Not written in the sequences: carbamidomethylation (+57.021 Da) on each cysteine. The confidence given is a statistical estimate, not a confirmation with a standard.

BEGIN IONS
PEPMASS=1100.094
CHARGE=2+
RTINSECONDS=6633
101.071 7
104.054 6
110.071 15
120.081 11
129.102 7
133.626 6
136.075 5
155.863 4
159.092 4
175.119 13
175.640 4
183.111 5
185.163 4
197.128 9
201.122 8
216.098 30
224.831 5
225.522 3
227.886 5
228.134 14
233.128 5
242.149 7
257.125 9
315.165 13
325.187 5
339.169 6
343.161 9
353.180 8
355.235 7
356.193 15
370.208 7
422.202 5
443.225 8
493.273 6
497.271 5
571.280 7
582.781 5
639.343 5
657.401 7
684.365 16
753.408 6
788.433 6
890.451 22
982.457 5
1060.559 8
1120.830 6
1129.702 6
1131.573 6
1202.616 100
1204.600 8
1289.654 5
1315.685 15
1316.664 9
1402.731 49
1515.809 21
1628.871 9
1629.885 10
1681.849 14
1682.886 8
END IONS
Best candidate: SQVQQLISLPMWMGLQLAR (near certain)
Elemental formula: C98H163N27O26S2 | Theoretical neutral mass: 2198.1704 Da | Share of listed intensity explained: 59% | Cleavages seen: 11 of 18 | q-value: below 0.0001 | Source protein: RNA helicase aquarius (AQR, O60306) | Location: 164-182 | Precursor neutral mass: 2198.173 Da | Stretches of unproven order: S1-Q2, P10-W12, G14-A18
Fragment annotation:
y10	1202.62
y12	1402.73
b2	216.10
y13	1515.81
b6	684.37
y11	1315.69
internal-QVQ	356.19
internal-QV	228.13
b3	315.17
y1	175.12
internal-QQ	257.13
b4	443.23
internal-IS	201.12
internal-QQL	370.21
immonium Q	101.07
y6	657.40
b5	571.28
internal-QL	242.15
internal-QLI	355.24
immonium M	104.05
y7	788.43
internal-IS-H2O	183.11
immonium W	159.09

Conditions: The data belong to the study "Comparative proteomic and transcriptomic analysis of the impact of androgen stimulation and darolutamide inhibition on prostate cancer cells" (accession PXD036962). organism=Homo sapiens. Conditions of this sample: strain: VCaP; material: prostate cancer cell line. Protease used: trypsin. Tandem mass spectra were obtained on Q Exactive Plus by means of HCD fragmentation.